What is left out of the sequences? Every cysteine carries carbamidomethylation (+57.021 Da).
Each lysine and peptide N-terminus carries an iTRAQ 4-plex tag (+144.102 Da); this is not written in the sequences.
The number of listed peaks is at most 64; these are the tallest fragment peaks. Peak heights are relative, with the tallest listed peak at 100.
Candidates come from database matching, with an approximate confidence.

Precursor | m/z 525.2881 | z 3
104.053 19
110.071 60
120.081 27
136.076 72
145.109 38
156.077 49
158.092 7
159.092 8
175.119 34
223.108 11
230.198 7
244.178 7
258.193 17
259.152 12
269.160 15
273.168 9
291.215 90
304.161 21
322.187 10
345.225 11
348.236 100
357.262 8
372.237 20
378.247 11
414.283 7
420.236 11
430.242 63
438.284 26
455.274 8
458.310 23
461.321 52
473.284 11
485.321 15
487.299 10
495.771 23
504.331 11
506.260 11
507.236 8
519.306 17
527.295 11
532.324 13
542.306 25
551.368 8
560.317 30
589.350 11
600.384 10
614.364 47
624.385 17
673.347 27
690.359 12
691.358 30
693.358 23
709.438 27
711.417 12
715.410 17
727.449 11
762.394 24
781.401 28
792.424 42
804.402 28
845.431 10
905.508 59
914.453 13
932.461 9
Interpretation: NLTSMATSYLGK
Match confidence: 99%
Modifications: only the fixed ones
Theoretical neutral mass: 1572.8425 Da
Error: -0.0 ppm
Bond coverage: 11 of 11
Protein: Golgi apparatus membrane protein TVP23 homolog B (Tvp23b, Q9D8T4)
Taxon: Mus musculus
Measured neutral mass: 1572.842 Da
Marked peaks: 104.053 immonium M; 136.076 immonium Y; 145.109 cleaved tag; 259.152 b1; 291.215 y1; 348.236 y2; 372.237 b2; 455.274 b3-18; 461.321 y3; 473.284 b3; 532.324 a4; 542.306 b4-18; 560.317 b4; 624.385 y4; 673.347 b5-18; 691.358 b5; 711.417 y5; 762.394 b6; 845.431 b7-18; 932.461 b8-18

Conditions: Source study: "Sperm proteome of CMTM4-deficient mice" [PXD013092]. The material is from Mus musculus. Sample details: material: sperm; itraq mix: Cmtm4 knockout and wild type. Protein cleavage by trypsin. Instrument for these spectra: Q Exactive.